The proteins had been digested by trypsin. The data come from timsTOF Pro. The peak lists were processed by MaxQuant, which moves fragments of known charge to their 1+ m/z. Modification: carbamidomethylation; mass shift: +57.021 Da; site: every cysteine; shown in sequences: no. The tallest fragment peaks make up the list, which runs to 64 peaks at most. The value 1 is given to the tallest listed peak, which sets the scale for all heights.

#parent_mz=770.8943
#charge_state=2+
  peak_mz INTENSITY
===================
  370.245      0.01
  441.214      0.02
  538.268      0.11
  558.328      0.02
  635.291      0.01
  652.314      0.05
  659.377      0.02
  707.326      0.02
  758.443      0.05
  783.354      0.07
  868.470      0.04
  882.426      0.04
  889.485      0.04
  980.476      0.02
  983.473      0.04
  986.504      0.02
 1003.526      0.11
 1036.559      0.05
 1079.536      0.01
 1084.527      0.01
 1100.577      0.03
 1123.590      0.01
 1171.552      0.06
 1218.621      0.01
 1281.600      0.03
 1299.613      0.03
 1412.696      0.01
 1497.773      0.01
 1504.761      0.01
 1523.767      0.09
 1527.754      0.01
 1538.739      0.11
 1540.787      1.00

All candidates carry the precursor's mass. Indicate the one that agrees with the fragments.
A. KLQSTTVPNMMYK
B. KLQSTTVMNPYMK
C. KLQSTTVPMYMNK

Answer: B
Match counts for b and y ions: 13 for A, 17 for B and 11 for C.

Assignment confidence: 99%
Ion assignments:
370.245 → b3+
441.214 → y3+
538.268 → y4+
558.328 → b5+
635.291 → y5-NH3+
652.314 → y5+
659.377 → b6+
758.443 → b7+
783.354 → y6+
882.426 → y7+
889.485 → b8+
983.473 → y8+
986.504 → b9-NH3+
1003.526 → b9+
1084.527 → y9+
1100.577 → b10+
1171.552 → y10+
1281.600 → y11-H2O+
1299.613 → y11+
1412.696 → y12+
1540.787 → parent+